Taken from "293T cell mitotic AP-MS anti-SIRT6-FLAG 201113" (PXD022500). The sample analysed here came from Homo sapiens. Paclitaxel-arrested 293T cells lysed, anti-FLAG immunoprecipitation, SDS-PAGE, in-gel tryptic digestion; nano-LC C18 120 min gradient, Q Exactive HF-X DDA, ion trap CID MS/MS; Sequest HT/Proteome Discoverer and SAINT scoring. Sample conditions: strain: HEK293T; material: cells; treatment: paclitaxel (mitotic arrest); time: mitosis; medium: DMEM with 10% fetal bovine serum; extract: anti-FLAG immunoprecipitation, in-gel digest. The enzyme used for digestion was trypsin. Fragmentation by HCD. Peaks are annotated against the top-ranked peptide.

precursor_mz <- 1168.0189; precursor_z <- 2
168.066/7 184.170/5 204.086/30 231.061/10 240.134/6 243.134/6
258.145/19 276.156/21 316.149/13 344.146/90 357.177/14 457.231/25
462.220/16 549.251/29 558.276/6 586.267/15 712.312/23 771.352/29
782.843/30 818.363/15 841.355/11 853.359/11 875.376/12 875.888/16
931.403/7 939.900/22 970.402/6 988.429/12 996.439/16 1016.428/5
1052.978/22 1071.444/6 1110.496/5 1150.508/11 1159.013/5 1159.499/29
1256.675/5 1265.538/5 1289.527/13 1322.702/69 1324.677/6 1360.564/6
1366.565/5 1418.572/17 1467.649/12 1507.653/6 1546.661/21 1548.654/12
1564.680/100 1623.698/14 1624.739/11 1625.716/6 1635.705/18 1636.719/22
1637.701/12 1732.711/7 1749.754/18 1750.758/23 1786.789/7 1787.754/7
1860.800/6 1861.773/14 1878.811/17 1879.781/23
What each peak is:
1564.680 y13
344.146 b3
782.843 y13++
1159.499 prec-NH3++
771.352 b7
549.251 y5
457.231 b4
712.312 y6
1750.758 y15 13C
939.900 y16++
1052.978 y18++
1636.719 y14 13C
1546.661 y13-H2O
276.156 y2
258.145 y2-H2O
1635.705 y14
1749.754 y15
1878.811 y16
462.220 y4
996.439 y17++
818.363 y14++
586.267 b5
1861.773 y16-NH3
357.177 internal-IEN
1623.698 b14
316.149 a3
875.376 y15++
1467.649 y12
841.355 y7
231.061 b2
931.403 y16-NH3++
1786.789 b15
1732.711 y15-NH3
243.134 internal-IE
1860.800 y16-H2O
970.402 y8
1071.444 y9
558.276 a5
1110.496 y19++
1159.013 prec-H2O++
1265.538 y10
1366.565 y11
Candidates, best first:
- DDIIENAPTTH[Carbamidomethyl]TEEYSGEEK: 90%
Modified residues: carbamidomethylation on H11
Chemical formula: C97H147N25O42
Theoretical neutral mass: 2334.0135 Da
Mass error: +4.2 ppm
Explained intensity: 73%
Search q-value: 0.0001
Protein match: Protein arginine N-methyltransferase 5 (PRMT5, O14744)
Residues: 165-184
Species: Homo sapiens
Neutral mass: 2334.023 Da
Residues whose order the peaks leave open: G17-E18, E19-K20